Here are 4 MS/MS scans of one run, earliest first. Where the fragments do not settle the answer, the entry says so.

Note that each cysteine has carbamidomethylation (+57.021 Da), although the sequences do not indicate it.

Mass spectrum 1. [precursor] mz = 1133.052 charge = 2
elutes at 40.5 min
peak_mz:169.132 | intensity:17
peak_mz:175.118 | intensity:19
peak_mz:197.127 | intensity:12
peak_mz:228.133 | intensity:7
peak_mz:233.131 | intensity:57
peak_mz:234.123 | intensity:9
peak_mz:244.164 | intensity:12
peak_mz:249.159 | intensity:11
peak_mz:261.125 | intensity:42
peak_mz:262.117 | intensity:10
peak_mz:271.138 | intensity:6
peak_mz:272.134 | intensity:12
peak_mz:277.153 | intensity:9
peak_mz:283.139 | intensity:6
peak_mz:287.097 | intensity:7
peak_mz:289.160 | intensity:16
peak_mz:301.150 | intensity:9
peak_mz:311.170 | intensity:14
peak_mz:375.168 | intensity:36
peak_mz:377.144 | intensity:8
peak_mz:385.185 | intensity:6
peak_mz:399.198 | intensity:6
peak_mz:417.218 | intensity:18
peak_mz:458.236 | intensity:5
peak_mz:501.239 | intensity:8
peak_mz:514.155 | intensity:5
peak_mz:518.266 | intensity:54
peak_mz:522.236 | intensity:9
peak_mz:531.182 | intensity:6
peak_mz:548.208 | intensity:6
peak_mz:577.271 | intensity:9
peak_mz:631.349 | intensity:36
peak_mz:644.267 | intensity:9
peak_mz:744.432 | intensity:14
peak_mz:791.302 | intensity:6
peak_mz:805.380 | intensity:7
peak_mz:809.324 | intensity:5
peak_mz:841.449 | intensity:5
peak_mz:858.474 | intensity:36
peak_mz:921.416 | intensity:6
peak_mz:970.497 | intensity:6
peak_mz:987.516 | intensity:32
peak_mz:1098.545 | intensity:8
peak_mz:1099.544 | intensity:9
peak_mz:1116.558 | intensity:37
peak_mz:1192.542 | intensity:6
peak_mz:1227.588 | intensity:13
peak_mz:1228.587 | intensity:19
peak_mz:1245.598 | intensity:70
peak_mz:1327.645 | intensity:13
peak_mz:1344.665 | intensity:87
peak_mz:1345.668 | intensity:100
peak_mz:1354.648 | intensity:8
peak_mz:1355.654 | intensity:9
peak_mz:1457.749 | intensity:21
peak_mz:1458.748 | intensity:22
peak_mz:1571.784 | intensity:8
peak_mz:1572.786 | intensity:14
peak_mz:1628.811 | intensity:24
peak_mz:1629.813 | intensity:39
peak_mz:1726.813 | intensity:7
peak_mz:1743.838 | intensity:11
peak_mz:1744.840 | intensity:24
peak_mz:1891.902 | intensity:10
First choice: M(ox)INFN(deam)GNIVEEENLLTQNR (more likely than not, 75%); M(ox)INFNGN(deam)IVEEENLLTQNR (less likely, 10%)
Source protein: branched-chain-amino-acid transaminase (Fjoh_0141, A5FNP0)
Annotation (top candidate):
peak_mz:169.132 | intensity:17 | ann:unassigned
peak_mz:175.118 | intensity:19 | ann:y1
peak_mz:197.127 | intensity:12 | ann:b2-CH4SO
peak_mz:228.133 | intensity:7 | ann:internal IN
peak_mz:233.131 | intensity:57 | ann:a2
peak_mz:234.123 | intensity:9 | ann:internal NF-CO
peak_mz:244.164 | intensity:12 | ann:unassigned
peak_mz:249.159 | intensity:11 | ann:unassigned
peak_mz:261.125 | intensity:42 | ann:b2
peak_mz:262.117 | intensity:10 | ann:internal NF
peak_mz:271.138 | intensity:6 | ann:unassigned
peak_mz:272.134 | intensity:12 | ann:y2-NH3
peak_mz:277.153 | intensity:9 | ann:unassigned
peak_mz:283.139 | intensity:6 | ann:unassigned
peak_mz:287.097 | intensity:7 | ann:internal N(deam)GN
peak_mz:289.160 | intensity:16 | ann:y2
peak_mz:301.150 | intensity:9 | ann:unassigned
peak_mz:311.170 | intensity:14 | ann:b3-CH4SO
peak_mz:375.168 | intensity:36 | ann:b3
peak_mz:377.144 | intensity:8 | ann:internal NFN(deam)
peak_mz:385.185 | intensity:6 | ann:unassigned
peak_mz:399.198 | intensity:6 | ann:unassigned
peak_mz:417.218 | intensity:18 | ann:y3
peak_mz:458.236 | intensity:5 | ann:b4-CH4SO
peak_mz:501.239 | intensity:8 | ann:y4-NH3
peak_mz:514.155 | intensity:5 | ann:unassigned
peak_mz:518.266 | intensity:54 | ann:y4
peak_mz:522.236 | intensity:9 | ann:b4
peak_mz:531.182 | intensity:6 | ann:unassigned
peak_mz:548.208 | intensity:6 | ann:unassigned
peak_mz:577.271 | intensity:9 | ann:unassigned
peak_mz:631.349 | intensity:36 | ann:y5
peak_mz:644.267 | intensity:9 | ann:unassigned
peak_mz:744.432 | intensity:14 | ann:y6
peak_mz:791.302 | intensity:6 | ann:b7-NH3
peak_mz:805.380 | intensity:7 | ann:unassigned
peak_mz:809.324 | intensity:5 | ann:unassigned
peak_mz:841.449 | intensity:5 | ann:y7-NH3
peak_mz:858.474 | intensity:36 | ann:y7
peak_mz:921.416 | intensity:6 | ann:b8
peak_mz:970.497 | intensity:6 | ann:y8-NH3
peak_mz:987.516 | intensity:32 | ann:y8
peak_mz:1098.545 | intensity:8 | ann:y9-H2O
peak_mz:1099.544 | intensity:9 | ann:y9-H2O isotope
peak_mz:1116.558 | intensity:37 | ann:y9
peak_mz:1192.542 | intensity:6 | ann:unassigned
peak_mz:1227.588 | intensity:13 | ann:y10-H2O
peak_mz:1228.587 | intensity:19 | ann:y10-H2O isotope
peak_mz:1245.598 | intensity:70 | ann:y10
peak_mz:1327.645 | intensity:13 | ann:y11-NH3
peak_mz:1344.665 | intensity:87 | ann:y11
peak_mz:1345.668 | intensity:100 | ann:y11 isotope
peak_mz:1354.648 | intensity:8 | ann:unassigned
peak_mz:1355.654 | intensity:9 | ann:unassigned
peak_mz:1457.749 | intensity:21 | ann:y12
peak_mz:1458.748 | intensity:22 | ann:y12 isotope
peak_mz:1571.784 | intensity:8 | ann:y13
peak_mz:1572.786 | intensity:14 | ann:y13 isotope
peak_mz:1628.811 | intensity:24 | ann:y14
peak_mz:1629.813 | intensity:39 | ann:y14 isotope
peak_mz:1726.813 | intensity:7 | ann:y15-NH3
peak_mz:1743.838 | intensity:11 | ann:y15
peak_mz:1744.840 | intensity:24 | ann:unassigned
peak_mz:1891.902 | intensity:10 | ann:unassigned

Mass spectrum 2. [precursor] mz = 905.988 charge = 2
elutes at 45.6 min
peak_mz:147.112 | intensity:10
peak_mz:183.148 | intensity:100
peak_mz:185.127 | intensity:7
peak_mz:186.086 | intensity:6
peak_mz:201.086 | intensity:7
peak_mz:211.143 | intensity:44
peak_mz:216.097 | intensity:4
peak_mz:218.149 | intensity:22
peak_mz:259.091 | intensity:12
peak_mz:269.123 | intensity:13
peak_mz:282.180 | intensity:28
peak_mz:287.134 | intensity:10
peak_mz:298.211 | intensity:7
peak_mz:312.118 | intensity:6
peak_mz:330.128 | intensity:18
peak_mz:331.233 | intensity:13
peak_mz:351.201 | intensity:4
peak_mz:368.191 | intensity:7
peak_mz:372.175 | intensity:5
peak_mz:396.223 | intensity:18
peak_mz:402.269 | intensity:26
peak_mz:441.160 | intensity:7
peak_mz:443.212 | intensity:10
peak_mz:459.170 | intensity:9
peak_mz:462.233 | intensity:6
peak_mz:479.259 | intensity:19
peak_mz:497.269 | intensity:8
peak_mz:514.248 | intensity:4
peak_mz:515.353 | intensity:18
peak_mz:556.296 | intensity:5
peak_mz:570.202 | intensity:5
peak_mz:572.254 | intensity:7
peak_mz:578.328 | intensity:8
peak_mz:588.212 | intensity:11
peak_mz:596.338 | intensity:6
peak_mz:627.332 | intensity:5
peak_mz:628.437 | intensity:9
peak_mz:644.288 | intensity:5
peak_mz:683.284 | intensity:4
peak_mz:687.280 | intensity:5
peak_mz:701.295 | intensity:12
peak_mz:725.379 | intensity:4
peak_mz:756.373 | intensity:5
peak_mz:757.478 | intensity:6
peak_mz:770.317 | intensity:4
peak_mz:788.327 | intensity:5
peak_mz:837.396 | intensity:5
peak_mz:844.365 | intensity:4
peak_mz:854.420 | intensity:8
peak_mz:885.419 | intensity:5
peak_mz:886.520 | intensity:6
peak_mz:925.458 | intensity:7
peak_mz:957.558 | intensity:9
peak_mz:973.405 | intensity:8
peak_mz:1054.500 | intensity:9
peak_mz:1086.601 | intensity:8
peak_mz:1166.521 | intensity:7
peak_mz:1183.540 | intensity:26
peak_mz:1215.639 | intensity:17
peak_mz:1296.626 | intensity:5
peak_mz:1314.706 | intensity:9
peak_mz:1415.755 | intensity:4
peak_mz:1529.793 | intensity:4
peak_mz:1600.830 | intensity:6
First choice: PIANTVEEAEEIIALAK (almost certain, 99%)
Source protein: Oxidoreductase domain protein (Fjoh_3447, A5FEA6)
Annotation:
peak_mz:147.112 | intensity:10 | ann:y1
peak_mz:183.148 | intensity:100 | ann:a2
peak_mz:185.127 | intensity:7 | ann:internal IA
peak_mz:186.086 | intensity:6 | ann:internal AN
peak_mz:201.086 | intensity:7 | ann:internal EA
peak_mz:211.143 | intensity:44 | ann:b2
peak_mz:216.097 | intensity:4 | ann:internal NT
peak_mz:218.149 | intensity:22 | ann:y2
peak_mz:259.091 | intensity:12 | ann:internal EE
peak_mz:269.123 | intensity:13 | ann:internal ANT-H2O
peak_mz:282.180 | intensity:28 | ann:b3
peak_mz:287.134 | intensity:10 | ann:internal ANT
peak_mz:298.211 | intensity:7 | ann:internal IIA
peak_mz:312.118 | intensity:6 | ann:internal EEA-H2O
peak_mz:330.128 | intensity:18 | ann:internal EEA
peak_mz:331.233 | intensity:13 | ann:y3
peak_mz:351.201 | intensity:4 | ann:unassigned
peak_mz:368.191 | intensity:7 | ann:unassigned
peak_mz:372.175 | intensity:5 | ann:internal EEI
peak_mz:396.223 | intensity:18 | ann:b4
peak_mz:402.269 | intensity:26 | ann:y4
peak_mz:441.160 | intensity:7 | ann:unassigned
peak_mz:443.212 | intensity:10 | ann:internal AEEI
peak_mz:459.170 | intensity:9 | ann:internal EEAE
peak_mz:462.233 | intensity:6 | ann:unassigned
peak_mz:479.259 | intensity:19 | ann:b5-H2O
peak_mz:497.269 | intensity:8 | ann:b5
peak_mz:514.248 | intensity:4 | ann:unassigned
peak_mz:515.353 | intensity:18 | ann:y5
peak_mz:556.296 | intensity:5 | ann:unassigned
peak_mz:570.202 | intensity:5 | ann:unassigned
peak_mz:572.254 | intensity:7 | ann:unassigned
peak_mz:578.328 | intensity:8 | ann:b6-H2O
peak_mz:588.212 | intensity:11 | ann:unassigned
peak_mz:596.338 | intensity:6 | ann:b6
peak_mz:627.332 | intensity:5 | ann:unassigned
peak_mz:628.437 | intensity:9 | ann:y6
peak_mz:644.288 | intensity:5 | ann:unassigned
peak_mz:683.284 | intensity:4 | ann:unassigned
peak_mz:687.280 | intensity:5 | ann:unassigned
peak_mz:701.295 | intensity:12 | ann:unassigned
peak_mz:725.379 | intensity:4 | ann:b7
peak_mz:756.373 | intensity:5 | ann:unassigned
peak_mz:757.478 | intensity:6 | ann:y7
peak_mz:770.317 | intensity:4 | ann:unassigned
peak_mz:788.327 | intensity:5 | ann:unassigned
peak_mz:837.396 | intensity:5 | ann:b8-NH3
peak_mz:844.365 | intensity:4 | ann:unassigned
peak_mz:854.420 | intensity:8 | ann:b8
peak_mz:885.419 | intensity:5 | ann:unassigned
peak_mz:886.520 | intensity:6 | ann:y8
peak_mz:925.458 | intensity:7 | ann:b9
peak_mz:957.558 | intensity:9 | ann:y9
peak_mz:973.405 | intensity:8 | ann:unassigned
peak_mz:1054.500 | intensity:9 | ann:b10
peak_mz:1086.601 | intensity:8 | ann:y10
peak_mz:1166.521 | intensity:7 | ann:b11-NH3
peak_mz:1183.540 | intensity:26 | ann:b11
peak_mz:1215.639 | intensity:17 | ann:y11
peak_mz:1296.626 | intensity:5 | ann:b12
peak_mz:1314.706 | intensity:9 | ann:y12
peak_mz:1415.755 | intensity:4 | ann:y13
peak_mz:1529.793 | intensity:4 | ann:y14
peak_mz:1600.830 | intensity:6 | ann:y15

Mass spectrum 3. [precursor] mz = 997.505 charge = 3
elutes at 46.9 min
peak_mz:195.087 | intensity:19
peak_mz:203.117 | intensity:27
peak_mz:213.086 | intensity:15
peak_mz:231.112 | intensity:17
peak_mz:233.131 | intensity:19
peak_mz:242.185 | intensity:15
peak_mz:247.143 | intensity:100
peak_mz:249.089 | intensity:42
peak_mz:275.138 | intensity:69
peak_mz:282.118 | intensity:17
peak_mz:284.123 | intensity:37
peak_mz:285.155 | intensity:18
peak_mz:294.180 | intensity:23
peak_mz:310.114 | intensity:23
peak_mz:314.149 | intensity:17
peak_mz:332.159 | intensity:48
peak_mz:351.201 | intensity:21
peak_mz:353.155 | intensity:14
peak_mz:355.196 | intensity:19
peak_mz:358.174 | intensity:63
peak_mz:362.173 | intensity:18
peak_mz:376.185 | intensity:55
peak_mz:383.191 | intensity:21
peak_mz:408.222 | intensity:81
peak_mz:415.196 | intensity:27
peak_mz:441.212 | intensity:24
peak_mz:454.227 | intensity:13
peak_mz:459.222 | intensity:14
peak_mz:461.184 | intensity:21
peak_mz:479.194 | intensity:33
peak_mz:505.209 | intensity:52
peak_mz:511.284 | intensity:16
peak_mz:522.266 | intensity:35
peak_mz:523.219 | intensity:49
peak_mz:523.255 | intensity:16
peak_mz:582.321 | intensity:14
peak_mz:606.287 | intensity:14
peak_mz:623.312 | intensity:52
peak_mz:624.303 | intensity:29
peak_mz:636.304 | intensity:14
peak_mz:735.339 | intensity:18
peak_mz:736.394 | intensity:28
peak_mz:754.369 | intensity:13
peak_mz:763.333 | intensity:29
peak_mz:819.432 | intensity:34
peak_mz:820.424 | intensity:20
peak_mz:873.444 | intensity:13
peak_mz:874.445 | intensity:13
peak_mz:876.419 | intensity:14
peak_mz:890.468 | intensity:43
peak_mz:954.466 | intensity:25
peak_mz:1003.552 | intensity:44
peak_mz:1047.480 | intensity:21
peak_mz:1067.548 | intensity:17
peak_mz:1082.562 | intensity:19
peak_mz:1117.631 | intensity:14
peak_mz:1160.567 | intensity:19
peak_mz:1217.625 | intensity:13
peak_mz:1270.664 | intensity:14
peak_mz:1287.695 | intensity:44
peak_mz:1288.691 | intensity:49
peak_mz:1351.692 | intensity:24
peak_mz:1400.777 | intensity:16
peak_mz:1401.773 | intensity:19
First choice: no confident match

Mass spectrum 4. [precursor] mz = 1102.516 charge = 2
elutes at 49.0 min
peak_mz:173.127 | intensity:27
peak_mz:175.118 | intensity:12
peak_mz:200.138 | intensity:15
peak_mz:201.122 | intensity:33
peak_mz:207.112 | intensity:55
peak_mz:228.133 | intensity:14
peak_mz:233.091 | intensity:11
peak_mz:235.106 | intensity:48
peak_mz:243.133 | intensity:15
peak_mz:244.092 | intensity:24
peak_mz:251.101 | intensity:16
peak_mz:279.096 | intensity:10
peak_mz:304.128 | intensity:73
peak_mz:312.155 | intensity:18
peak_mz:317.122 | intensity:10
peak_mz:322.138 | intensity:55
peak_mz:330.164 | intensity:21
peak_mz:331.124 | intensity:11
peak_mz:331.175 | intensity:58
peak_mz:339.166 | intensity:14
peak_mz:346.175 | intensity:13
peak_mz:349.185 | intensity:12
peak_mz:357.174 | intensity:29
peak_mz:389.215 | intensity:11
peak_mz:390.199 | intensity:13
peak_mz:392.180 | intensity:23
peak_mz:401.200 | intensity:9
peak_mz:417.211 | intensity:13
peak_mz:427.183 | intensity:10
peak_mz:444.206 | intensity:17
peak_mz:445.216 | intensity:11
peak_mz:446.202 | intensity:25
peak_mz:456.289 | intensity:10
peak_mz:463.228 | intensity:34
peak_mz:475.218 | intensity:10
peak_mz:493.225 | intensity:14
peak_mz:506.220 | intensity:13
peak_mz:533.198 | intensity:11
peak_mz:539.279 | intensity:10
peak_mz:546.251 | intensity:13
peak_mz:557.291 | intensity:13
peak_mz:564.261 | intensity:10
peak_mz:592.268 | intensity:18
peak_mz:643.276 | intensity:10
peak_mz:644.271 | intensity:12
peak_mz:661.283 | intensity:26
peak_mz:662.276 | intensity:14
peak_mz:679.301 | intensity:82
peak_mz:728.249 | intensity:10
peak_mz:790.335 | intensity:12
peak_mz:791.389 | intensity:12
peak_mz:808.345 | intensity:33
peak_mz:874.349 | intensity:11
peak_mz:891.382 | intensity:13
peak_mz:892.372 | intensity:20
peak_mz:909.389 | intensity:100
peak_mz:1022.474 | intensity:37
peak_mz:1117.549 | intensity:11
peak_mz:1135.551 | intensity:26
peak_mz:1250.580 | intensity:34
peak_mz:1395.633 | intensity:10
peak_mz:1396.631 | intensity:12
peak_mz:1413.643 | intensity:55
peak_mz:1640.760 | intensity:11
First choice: AYSLENIYDLITESENW(ox)K (more likely than not, 75%)
Annotation:
peak_mz:173.127 | intensity:27 | ann:internal SL-CO
peak_mz:175.118 | intensity:12 | ann:unassigned
peak_mz:200.138 | intensity:15 | ann:internal NI-CO
peak_mz:201.122 | intensity:33 | ann:internal SL
peak_mz:207.112 | intensity:55 | ann:a2
peak_mz:228.133 | intensity:14 | ann:internal NI
peak_mz:233.091 | intensity:11 | ann:internal YS-H2O
peak_mz:235.106 | intensity:48 | ann:b2
peak_mz:243.133 | intensity:15 | ann:internal LE
peak_mz:244.092 | intensity:24 | ann:internal EN
peak_mz:251.101 | intensity:16 | ann:internal YS
peak_mz:279.096 | intensity:10 | ann:internal YD
peak_mz:304.128 | intensity:73 | ann:b3-H2O
peak_mz:312.155 | intensity:18 | ann:internal SLE-H2O
peak_mz:317.122 | intensity:10 | ann:internal NW(ox)
peak_mz:322.138 | intensity:55 | ann:b3
peak_mz:330.164 | intensity:21 | ann:internal SLE
peak_mz:331.124 | intensity:11 | ann:internal SEN
peak_mz:331.175 | intensity:58 | ann:y2-H2O
peak_mz:339.166 | intensity:14 | ann:internal LEN-H2O
peak_mz:346.175 | intensity:13 | ann:unassigned
peak_mz:349.185 | intensity:12 | ann:y2
peak_mz:357.174 | intensity:29 | ann:internal LEN
peak_mz:389.215 | intensity:11 | ann:unassigned
peak_mz:390.199 | intensity:13 | ann:unassigned
peak_mz:392.180 | intensity:23 | ann:internal IYD
peak_mz:401.200 | intensity:9 | ann:unassigned
peak_mz:417.211 | intensity:13 | ann:b4-H2O
peak_mz:427.183 | intensity:10 | ann:unassigned
peak_mz:444.206 | intensity:17 | ann:internal SLEN
peak_mz:445.216 | intensity:11 | ann:y3-H2O
peak_mz:446.202 | intensity:25 | ann:y3-NH3
peak_mz:456.289 | intensity:10 | ann:unassigned
peak_mz:463.228 | intensity:34 | ann:y3
peak_mz:475.218 | intensity:10 | ann:unassigned
peak_mz:493.225 | intensity:14 | ann:internal YSLE
peak_mz:506.220 | intensity:13 | ann:internal NIYD
peak_mz:533.198 | intensity:11 | ann:internal SENW(ox)
peak_mz:539.279 | intensity:10 | ann:unassigned
peak_mz:546.251 | intensity:13 | ann:b5-H2O
peak_mz:557.291 | intensity:13 | ann:unassigned
peak_mz:564.261 | intensity:10 | ann:b5
peak_mz:592.268 | intensity:18 | ann:y4
peak_mz:643.276 | intensity:10 | ann:unassigned
peak_mz:644.271 | intensity:12 | ann:unassigned
peak_mz:661.283 | intensity:26 | ann:b6-NH3
peak_mz:662.276 | intensity:14 | ann:y5-NH3
peak_mz:679.301 | intensity:82 | ann:y5
peak_mz:728.249 | intensity:10 | ann:unassigned
peak_mz:790.335 | intensity:12 | ann:y6-H2O
peak_mz:791.389 | intensity:12 | ann:b7
peak_mz:808.345 | intensity:33 | ann:y6
peak_mz:874.349 | intensity:11 | ann:unassigned
peak_mz:891.382 | intensity:13 | ann:y7-H2O
peak_mz:892.372 | intensity:20 | ann:y7-NH3
peak_mz:909.389 | intensity:100 | ann:y7
peak_mz:1022.474 | intensity:37 | ann:y8
peak_mz:1117.549 | intensity:11 | ann:y9-H2O
peak_mz:1135.551 | intensity:26 | ann:y9
peak_mz:1250.580 | intensity:34 | ann:y10
peak_mz:1395.633 | intensity:10 | ann:y11-H2O
peak_mz:1396.631 | intensity:12 | ann:y11-NH3
peak_mz:1413.643 | intensity:55 | ann:y11
peak_mz:1640.760 | intensity:11 | ann:y13

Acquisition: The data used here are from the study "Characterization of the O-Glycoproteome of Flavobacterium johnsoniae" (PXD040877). Organism of origin: Flavobacterium johnsoniae UW101. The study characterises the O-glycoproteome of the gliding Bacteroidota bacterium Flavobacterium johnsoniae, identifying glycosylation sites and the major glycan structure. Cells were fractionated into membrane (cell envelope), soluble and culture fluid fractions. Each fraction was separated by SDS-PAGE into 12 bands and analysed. The sample: strain: UW101; material: soluble fraction; extract: SDS-PAGE gel bands, trypsin digest. Peptides were produced with trypsin as the protease. Mass spectrometer: Orbitrap Fusion Lumos.